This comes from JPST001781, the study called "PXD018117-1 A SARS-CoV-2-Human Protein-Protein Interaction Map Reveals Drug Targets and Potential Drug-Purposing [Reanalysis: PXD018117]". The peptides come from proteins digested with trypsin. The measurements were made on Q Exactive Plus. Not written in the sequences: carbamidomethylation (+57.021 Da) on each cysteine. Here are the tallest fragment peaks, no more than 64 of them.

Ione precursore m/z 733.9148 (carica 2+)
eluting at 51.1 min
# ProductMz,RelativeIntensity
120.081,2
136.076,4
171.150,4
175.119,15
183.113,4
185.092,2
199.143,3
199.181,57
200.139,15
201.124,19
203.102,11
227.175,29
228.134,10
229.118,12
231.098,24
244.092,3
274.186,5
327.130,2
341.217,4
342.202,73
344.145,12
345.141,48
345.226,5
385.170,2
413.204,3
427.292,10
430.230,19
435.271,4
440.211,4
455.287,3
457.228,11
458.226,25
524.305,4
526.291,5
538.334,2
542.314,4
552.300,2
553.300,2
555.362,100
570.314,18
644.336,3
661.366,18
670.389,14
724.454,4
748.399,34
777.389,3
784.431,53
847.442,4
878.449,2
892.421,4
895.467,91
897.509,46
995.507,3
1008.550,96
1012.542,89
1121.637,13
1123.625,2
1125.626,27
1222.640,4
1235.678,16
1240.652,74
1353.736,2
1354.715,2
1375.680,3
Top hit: LLDIDINDPLAVR [0.50]; or LLDIDLNDPLAVR [0.50]
Ion assignments (top candidate): 175.119 y(1) +R, 274.186 y(2) +V, 345.226 y(3) +A, 555.362 y(5) +PL, 670.389 y(6) +D, 784.431 y(7) +N, 897.509 y(8) +I, 1012.542 y(9) +D, 1125.626 y(10) +I, 1240.652 y(11) +D, 1353.736 y(12) +L, 227.175 b(2) +LL, 342.202 b(3) +D, 455.287 b(4) +I, 570.314 b(5) +D, 538.334 y(5)-NH3, 995.507 y(9)-NH3, 1222.640 y(11)-H2O, 552.300 b(5)-H2O, 199.181 a(2), 427.292 a(4), 200.139 int. IN-CO, 201.124 int. LD-CO, 228.134 int. IN, 229.118 int. LD, 327.130 int. NDP, 344.145 int. DID, 440.211 int. INDP, 457.228 int. LDID